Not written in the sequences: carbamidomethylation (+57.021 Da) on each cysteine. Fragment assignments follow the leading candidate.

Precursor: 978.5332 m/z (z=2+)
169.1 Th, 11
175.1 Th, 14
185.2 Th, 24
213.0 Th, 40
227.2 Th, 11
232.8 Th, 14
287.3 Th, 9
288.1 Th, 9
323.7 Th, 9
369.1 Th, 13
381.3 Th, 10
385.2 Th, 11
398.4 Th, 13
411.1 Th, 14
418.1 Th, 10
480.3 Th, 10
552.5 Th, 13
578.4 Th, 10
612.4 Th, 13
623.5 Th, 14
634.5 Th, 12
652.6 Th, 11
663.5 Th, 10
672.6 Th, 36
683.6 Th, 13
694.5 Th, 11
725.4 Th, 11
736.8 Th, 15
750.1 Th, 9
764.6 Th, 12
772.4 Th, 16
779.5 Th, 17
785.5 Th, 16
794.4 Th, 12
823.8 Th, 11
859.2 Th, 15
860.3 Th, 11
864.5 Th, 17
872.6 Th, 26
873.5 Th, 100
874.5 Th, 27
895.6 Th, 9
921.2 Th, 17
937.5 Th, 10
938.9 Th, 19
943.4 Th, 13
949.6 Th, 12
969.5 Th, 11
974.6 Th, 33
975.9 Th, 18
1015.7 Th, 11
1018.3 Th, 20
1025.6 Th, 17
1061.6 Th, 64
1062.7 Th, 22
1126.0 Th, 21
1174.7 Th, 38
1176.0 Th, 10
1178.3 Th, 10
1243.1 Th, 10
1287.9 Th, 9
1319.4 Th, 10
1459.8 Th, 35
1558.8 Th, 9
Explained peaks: {"175.1": "y1", "288.1": "y2", "634.5": "y5", "873.5": "y8", "974.6": "y9", "1061.6": "y10", "1174.7": "y11", "1287.9": "y12", "1459.8": "y14", "794.4": "y15(2+)", "872.6": "y17(2+)", "213.0": "b2", "612.4": "b6", "895.6": "b9", "480.3": "b5-17", "185.2": "a2", "969.5": "precursor-18(2+)", "874.5": "y8+i", "1062.7": "y10+i"}
Best match: VLVGQN(deam)GLLSTPAASCVIR
Posterior probability: 98%
Modifications: deamidation on N6 | Monoisotopic mass: 1955.0510 Da | Error: +0.4 ppm | Matched intensity: 46% | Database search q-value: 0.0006

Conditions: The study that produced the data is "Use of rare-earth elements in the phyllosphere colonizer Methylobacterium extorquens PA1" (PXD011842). The biological source of the sample is Methylorubrum extorquens PA1. Conditions of this sample: strain: PA1; material: bacterial cells. Proteolysis was carried out with trypsin. Instrument: Orbitrap Fusion (fragmentation by HCD). Fragment m/z values are accurate only to about 0.5.